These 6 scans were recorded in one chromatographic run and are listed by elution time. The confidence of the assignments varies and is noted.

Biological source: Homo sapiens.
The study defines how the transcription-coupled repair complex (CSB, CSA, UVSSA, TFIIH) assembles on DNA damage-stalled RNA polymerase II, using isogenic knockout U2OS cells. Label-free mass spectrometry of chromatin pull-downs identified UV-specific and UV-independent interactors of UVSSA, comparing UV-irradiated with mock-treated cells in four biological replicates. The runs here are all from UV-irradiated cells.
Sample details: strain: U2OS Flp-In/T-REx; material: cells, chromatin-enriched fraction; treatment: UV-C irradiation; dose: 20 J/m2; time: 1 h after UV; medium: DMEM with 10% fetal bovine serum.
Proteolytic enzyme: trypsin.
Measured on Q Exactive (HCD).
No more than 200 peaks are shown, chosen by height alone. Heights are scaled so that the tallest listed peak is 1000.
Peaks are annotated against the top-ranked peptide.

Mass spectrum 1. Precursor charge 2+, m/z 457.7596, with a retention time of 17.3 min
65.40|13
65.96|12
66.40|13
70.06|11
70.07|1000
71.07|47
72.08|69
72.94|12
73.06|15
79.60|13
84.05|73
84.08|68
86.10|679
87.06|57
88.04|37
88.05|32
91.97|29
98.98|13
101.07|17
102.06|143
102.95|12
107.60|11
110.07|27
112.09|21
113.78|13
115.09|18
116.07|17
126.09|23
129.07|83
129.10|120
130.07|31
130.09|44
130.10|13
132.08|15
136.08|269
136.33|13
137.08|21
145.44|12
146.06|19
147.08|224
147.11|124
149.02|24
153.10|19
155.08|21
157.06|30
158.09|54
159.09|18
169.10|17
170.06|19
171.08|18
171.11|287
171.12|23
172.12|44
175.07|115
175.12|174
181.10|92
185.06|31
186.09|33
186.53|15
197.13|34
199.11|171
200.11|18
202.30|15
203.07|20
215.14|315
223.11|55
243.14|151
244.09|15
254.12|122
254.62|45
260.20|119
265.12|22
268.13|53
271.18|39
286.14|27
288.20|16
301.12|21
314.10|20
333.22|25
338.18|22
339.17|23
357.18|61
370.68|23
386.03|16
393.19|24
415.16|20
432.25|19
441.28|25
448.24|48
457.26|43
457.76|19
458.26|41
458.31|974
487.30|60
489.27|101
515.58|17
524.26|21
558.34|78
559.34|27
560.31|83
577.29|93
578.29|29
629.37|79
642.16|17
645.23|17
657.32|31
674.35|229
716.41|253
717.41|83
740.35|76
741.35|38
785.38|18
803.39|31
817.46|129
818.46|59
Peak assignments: y1 +R 175.12; y2 +L 288.20; y4 +AQ 487.30; y5 +A 558.34; y6 +A 629.37; y7 +S 716.41; y8 +T 817.46; b2 +PT 199.11; b3 +S 286.14; b4 +A 357.18; y1-NH3 158.09; y2-NH3 271.18; b2-H2O 181.10; b3-H2O 268.13; b4-H2O 339.17; a2 171.11; precursor++ 457.76; immonium P 70.06; immonium Q-NH3 84.05; immonium L/I 86.10; immonium Q 101.07; immonium R-NH3 112.09; a2 iso1 172.12; b2 iso1 200.11; y5 iso1 559.34; y7 iso1 717.41; y8 iso1 818.46
Likeliest peptide: PTSAAAQLR [99%]
Mass error: +7.1 ppm; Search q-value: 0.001; Specificity: one end was not made by the enzyme

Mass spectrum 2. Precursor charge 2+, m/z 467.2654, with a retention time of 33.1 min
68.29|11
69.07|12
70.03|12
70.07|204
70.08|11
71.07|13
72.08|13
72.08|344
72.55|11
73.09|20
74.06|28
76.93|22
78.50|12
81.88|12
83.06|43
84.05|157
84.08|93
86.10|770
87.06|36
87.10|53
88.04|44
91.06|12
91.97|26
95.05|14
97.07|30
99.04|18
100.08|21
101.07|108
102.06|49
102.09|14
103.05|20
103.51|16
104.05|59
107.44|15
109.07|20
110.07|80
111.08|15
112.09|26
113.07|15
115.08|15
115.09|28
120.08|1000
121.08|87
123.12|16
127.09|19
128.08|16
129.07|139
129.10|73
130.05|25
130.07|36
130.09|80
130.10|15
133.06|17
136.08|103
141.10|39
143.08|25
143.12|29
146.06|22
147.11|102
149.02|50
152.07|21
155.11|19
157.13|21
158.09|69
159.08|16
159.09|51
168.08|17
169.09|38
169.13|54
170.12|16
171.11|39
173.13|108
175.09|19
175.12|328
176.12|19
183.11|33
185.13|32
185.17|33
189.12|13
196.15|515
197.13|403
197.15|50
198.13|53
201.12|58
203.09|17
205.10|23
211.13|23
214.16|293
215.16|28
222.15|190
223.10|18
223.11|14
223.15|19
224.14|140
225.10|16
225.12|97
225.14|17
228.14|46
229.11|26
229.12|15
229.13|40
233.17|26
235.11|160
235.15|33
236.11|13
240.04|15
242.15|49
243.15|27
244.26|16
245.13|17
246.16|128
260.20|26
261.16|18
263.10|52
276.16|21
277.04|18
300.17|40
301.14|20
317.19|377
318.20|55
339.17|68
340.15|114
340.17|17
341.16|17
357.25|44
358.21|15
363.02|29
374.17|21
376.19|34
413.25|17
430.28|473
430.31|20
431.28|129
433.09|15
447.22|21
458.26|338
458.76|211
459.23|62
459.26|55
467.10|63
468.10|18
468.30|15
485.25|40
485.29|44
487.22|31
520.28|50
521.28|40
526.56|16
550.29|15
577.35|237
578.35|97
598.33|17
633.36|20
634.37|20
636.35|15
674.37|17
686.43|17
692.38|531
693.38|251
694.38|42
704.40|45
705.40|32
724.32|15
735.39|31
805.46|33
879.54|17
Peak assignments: y1 +R 175.12; y2 +A 246.16; y3 +A 317.19; y4 +L 430.28; y5 +F 577.35; y6 +D 692.38; y7 +I 805.46; b2 +QI 242.15; y1-NH3 158.09; y2-NH3 229.13; y3-NH3 300.17; y4-NH3 413.25; y6-H2O 674.37; b2-H2O 224.14; b2-NH3 225.12; b3-H2O 339.17; b3-NH3 340.15; b4-NH3 487.22; a1 101.07; a2 214.16; precursor-H2O++ 458.26; internal AA-CO 115.09; internal AA 143.08; internal LA-CO 157.13; internal LA 185.13; internal ID-CO 201.12; internal ID 229.12; internal FL-CO 233.17; internal DF-CO 235.11; internal FL 261.16; internal DF 263.10; internal IDF 376.19; internal DFLA 447.22; immonium Q-NH3 84.05; immonium L/I 86.10; immonium D 88.04; immonium R-NH3 112.09; immonium F 120.08; immonium L/I iso1 87.10; immonium F iso1 121.08; y1 iso1 176.12; a2 iso1 215.16; b2-H2O iso1 225.14; internal DF-CO iso1 236.11; y3 iso1 318.20; b3-H2O iso1 340.17; b3-NH3 iso1 341.16; y4 iso1 431.28; precursor-H2O++ iso1 458.76; precursor-H2O++ iso2 459.26; y5 iso1 578.35; y6 iso1 693.38; y6 iso2 694.38
Likeliest peptide: QIDFLAAR [99%]
Mass error: +8.9 ppm; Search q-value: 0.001; Specificity: one end was not made by the enzyme

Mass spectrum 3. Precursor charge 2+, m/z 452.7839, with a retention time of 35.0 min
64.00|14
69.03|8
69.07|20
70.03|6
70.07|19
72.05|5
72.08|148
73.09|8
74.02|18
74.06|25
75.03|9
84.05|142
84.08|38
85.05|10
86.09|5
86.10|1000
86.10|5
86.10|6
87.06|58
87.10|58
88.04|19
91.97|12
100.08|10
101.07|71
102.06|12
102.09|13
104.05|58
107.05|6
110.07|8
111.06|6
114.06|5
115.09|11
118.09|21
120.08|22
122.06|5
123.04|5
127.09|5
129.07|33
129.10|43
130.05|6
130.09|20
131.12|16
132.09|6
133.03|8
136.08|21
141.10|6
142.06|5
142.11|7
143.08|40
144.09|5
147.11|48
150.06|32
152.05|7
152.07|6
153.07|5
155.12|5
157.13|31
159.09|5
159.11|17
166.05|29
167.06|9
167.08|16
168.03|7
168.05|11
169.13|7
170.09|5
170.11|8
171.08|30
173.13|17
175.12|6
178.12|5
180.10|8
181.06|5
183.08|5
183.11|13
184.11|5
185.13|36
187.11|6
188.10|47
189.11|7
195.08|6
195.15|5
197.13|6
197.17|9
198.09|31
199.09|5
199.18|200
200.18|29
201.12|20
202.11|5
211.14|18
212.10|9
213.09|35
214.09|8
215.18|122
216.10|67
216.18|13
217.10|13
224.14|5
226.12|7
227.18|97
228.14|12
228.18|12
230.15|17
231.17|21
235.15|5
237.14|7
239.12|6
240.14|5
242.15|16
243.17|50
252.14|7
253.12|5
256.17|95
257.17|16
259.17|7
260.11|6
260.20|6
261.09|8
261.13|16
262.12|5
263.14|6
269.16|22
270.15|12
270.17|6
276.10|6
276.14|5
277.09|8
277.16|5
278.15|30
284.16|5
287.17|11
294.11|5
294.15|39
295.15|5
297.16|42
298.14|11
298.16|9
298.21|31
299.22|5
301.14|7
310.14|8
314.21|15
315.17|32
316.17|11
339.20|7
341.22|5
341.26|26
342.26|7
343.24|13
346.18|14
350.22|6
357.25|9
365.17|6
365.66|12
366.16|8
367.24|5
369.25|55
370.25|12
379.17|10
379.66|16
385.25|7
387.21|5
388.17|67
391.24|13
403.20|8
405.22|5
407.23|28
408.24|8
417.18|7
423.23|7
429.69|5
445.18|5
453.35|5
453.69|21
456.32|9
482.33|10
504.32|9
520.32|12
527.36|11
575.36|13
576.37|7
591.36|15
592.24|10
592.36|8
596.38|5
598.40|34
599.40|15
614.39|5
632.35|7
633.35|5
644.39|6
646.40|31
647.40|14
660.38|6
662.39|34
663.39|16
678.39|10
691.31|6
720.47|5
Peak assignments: no ion series assigned
Likeliest peptide: no confident match

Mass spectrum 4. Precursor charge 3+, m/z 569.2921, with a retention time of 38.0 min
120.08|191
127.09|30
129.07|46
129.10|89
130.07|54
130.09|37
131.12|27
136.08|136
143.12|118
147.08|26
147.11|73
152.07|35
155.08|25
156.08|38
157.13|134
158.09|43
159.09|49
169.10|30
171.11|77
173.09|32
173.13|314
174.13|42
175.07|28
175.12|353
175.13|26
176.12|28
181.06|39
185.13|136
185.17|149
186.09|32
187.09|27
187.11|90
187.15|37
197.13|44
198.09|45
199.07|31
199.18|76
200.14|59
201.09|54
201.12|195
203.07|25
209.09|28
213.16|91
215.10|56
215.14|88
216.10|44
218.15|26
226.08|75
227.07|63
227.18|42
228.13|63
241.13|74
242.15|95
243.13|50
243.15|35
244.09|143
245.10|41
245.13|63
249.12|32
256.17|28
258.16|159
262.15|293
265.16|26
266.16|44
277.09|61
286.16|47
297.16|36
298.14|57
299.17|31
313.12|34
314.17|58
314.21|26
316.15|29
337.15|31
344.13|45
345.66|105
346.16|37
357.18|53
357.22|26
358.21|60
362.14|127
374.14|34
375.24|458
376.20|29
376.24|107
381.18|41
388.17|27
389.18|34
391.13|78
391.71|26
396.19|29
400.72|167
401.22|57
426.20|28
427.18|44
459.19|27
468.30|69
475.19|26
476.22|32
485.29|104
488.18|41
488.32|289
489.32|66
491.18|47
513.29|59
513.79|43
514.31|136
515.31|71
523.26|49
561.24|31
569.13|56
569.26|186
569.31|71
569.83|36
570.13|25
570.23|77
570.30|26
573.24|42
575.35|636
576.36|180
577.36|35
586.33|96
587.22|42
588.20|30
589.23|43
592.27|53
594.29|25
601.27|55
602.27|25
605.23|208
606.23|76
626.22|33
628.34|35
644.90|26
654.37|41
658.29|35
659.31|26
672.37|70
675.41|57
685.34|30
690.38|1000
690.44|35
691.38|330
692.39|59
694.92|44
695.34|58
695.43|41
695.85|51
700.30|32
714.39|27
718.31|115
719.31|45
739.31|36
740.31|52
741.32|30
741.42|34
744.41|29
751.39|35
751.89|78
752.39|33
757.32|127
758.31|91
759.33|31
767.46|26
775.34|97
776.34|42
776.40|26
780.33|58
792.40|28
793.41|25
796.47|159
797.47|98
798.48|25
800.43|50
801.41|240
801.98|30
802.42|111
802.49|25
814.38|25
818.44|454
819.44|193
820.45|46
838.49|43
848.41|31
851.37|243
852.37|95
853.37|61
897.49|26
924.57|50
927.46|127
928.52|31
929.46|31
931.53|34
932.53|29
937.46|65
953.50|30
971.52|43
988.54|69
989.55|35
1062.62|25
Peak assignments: y1 +R 175.12; y2 +S 262.15; y3 +L 375.24; y4 +L 488.32; y5 +S 575.35; y6 +D 690.38; y7 +Q 818.44; y8 +L 931.53; y9 +G 988.54; b2 +TP[Oxidation] 215.10; b3 +M[Oxidation] 362.14; b4 +E 491.18; b5 +N 605.23; b6 +I 718.31; b7 +G 775.34; y1-NH3 158.09; y2-NH3 245.13; y3-H2O 357.22; y3-NH3 358.21; y6-H2O 672.37; y7-H2O 800.43; y7-NH3 801.41; y7-H2O++ 400.72; y9-NH3 971.52; b3-CH4SO 298.14; b3-H2O 344.13; b4-CH4SO 427.18; b5-H2O 587.22; b5-NH3 588.20; b6-H2O 700.30; b7-H2O 757.32; a2 187.11; internal IG-CO 143.12; internal IG 171.11; internal SL-CO 173.13; internal DS-CO 175.07; internal LL-CO 199.18; internal NI-CO 200.14; internal SL 201.12; internal DS 203.07; internal EN-CO 216.10; internal EN-H2O 226.08; internal LL 227.18; internal NI 228.13; internal LQ 242.15; internal EN 244.09; internal M[Oxidation]E 277.09; internal GLQ 299.17; internal SLL 314.21; internal DSL 316.15; internal ENI 357.18; internal M[Oxidation]EN 391.13; internal SL-CO iso1 174.13; y1 iso1 176.12; internal EN iso1 245.10; y3 iso1 376.24; y7-H2O++ iso1 401.22; y4 iso1 489.32; y5 iso1 576.36; y5 iso2 577.36; b5 iso1 606.23; y6 iso1 691.38; y6 iso2 692.39; b6 iso1 719.31; b7 iso1 776.34; y7-NH3 iso1 802.42; y7 iso1 819.44; y7 iso2 820.45; y8 iso1 932.53; y9 iso1 989.55
Likeliest peptide: TP[Oxidation]M[Oxidation]ENIGLQDSLLSR [75%]

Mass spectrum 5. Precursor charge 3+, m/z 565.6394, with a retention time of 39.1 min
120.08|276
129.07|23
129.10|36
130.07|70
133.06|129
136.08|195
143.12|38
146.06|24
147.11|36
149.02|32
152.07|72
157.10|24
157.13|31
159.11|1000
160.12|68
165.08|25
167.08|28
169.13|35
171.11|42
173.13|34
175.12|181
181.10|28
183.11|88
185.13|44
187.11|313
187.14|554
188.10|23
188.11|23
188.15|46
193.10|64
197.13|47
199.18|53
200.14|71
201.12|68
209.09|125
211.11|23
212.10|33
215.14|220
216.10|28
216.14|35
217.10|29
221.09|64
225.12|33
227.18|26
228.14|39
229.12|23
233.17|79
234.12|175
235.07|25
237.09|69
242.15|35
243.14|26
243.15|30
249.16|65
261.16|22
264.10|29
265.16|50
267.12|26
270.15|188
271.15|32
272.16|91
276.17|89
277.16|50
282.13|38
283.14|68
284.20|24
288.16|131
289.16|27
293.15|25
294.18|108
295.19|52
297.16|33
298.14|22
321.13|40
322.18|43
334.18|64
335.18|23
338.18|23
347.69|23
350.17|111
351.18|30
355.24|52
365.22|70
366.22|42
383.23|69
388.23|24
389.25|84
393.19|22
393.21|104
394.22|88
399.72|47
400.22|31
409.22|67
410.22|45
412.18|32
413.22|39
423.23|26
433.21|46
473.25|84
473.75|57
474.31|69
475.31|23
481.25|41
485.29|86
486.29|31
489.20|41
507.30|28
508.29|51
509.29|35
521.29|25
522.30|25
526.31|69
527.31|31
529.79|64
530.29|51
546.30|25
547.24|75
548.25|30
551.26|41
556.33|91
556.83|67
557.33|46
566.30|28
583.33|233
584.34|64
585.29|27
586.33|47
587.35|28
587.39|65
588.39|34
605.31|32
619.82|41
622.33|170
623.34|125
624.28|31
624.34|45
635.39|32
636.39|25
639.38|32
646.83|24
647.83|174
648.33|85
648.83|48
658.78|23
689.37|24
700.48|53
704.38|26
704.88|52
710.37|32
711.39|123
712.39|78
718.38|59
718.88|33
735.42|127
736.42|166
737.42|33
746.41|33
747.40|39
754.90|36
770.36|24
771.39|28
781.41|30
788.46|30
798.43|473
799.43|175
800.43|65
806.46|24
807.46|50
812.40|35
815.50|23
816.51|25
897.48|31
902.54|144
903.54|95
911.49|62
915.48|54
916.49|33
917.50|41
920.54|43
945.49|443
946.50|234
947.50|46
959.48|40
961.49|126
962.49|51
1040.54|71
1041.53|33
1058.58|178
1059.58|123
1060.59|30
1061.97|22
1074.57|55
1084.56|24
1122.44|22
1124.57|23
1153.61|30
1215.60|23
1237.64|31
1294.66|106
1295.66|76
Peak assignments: no ion series assigned
Likeliest peptide: unassigned

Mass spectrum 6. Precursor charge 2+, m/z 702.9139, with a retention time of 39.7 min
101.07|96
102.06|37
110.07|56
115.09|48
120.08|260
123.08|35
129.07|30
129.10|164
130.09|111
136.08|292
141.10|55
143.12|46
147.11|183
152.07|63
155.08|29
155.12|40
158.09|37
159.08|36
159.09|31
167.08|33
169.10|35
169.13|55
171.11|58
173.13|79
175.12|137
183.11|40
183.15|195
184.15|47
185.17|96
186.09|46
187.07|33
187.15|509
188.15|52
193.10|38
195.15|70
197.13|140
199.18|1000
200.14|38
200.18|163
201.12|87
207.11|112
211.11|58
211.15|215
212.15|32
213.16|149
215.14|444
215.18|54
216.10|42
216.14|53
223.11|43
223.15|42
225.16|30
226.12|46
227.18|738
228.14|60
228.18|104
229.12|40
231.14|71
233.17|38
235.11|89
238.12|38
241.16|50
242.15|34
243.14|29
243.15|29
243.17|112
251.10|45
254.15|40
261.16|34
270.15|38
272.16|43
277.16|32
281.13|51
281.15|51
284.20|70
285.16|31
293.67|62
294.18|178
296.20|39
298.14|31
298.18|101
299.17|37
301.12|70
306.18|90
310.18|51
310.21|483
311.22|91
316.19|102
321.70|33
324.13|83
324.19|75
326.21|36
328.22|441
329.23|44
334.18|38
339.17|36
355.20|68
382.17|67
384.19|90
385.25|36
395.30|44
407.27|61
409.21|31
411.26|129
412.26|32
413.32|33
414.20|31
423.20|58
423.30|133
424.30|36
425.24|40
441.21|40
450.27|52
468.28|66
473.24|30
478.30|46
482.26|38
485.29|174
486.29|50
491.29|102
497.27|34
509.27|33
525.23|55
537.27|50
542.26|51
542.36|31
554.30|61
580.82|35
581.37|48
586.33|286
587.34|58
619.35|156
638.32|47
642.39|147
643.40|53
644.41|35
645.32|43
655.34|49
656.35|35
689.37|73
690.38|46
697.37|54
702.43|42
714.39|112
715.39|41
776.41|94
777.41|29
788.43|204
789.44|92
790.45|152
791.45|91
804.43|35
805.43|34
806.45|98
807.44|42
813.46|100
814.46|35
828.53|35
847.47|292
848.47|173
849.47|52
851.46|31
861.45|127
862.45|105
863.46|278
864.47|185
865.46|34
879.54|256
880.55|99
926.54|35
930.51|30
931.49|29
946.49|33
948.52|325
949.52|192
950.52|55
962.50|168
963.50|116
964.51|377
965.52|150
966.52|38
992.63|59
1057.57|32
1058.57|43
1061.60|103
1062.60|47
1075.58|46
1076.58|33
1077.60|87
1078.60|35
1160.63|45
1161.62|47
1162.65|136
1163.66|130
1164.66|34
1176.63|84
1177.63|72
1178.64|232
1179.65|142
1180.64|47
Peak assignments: y1 +K 147.11; y2 +F 294.18; y3 +I 407.27; y4 +A 478.30; y7 +P[Oxidation]TN 806.45; y8 +G 863.46; y9 +T 964.51; y10 +L 1077.60; y11 +T 1178.64; b2 +II 227.18; b3 +T 328.22; b5 +LT 542.36; y1-H2O 129.10; y1-NH3 130.09; y2-NH3 277.16; y7-H2O 788.43; y11-H2O 1160.63; y11-NH3 1161.62; y11-H2O++ 580.82; b3-H2O 310.21; b4-H2O 423.30; b6-H2O 581.37; a2 199.18; internal LTG-H2O 254.15; internal LTG 272.16; internal TLT-H2O 298.18; internal NAI 299.17; internal TLT 316.19; immonium F 120.08; a2 iso1 200.18; b2 iso1 228.18; b3-H2O iso1 311.22; b3 iso1 329.23; b4-H2O iso1 424.30; y7-H2O iso1 789.44; y7 iso1 807.44; y8 iso1 864.47; y9 iso1 965.52; y9 iso2 966.52; y10 iso1 1078.60; y11 iso1 1179.65; y11 iso2 1180.64
Likeliest peptide: IITLTGP[Oxidation]TNAIFK [70%]